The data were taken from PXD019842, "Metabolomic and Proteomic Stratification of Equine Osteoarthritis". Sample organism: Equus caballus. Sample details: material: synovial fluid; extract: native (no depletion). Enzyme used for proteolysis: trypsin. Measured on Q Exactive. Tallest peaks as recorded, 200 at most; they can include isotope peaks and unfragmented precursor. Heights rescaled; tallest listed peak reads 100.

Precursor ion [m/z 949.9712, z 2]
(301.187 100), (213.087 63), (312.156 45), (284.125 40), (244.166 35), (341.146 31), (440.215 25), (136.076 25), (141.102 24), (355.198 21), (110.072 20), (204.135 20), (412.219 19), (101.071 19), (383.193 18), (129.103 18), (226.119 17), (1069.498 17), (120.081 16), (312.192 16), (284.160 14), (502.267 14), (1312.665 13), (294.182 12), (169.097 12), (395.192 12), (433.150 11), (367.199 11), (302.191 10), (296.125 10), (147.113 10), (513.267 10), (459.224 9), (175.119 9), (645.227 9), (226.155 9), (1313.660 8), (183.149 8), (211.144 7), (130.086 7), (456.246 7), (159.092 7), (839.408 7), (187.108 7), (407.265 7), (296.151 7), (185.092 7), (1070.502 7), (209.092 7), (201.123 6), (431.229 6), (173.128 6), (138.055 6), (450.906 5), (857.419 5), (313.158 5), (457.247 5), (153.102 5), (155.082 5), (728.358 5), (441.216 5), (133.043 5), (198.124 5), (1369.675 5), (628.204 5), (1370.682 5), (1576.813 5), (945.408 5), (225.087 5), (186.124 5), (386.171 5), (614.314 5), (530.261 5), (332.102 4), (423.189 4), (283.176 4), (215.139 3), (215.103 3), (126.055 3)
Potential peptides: {"APDVFPLTIC(cam)GNTPDPK(cam)": "likely"}
Annotated peaks: 120.081 = imm(F) | 133.043 = imm(C(cam)) | 141.102 = a2 | 169.097 = b2 | 186.124 = y1-H2O | 187.108 = y1-NH3 | 204.135 = y1 | 283.176 = y2-H2O | 284.125 = b3 | 284.160 = y2-NH3 | 294.182 = PLT-H2O internal | 301.187 = y2 | 302.191 = y2 iso1 | 312.156 = PDV internal | 312.192 = PLT internal | 313.158 = PDV internal iso1 | 332.102 = C(cam)GN internal | 355.198 = a4 | 383.193 = b4 | 433.150 = C(cam)GNT internal | 459.224 = PDVF internal | 502.267 = a5 | 513.267 = y4 | 530.261 = b5 | 614.314 = y5 | 728.358 = y6 | 857.419 = y15-NH3^2 | 945.408 = y8 | 1369.675 = y12 | 1370.682 = y12 iso1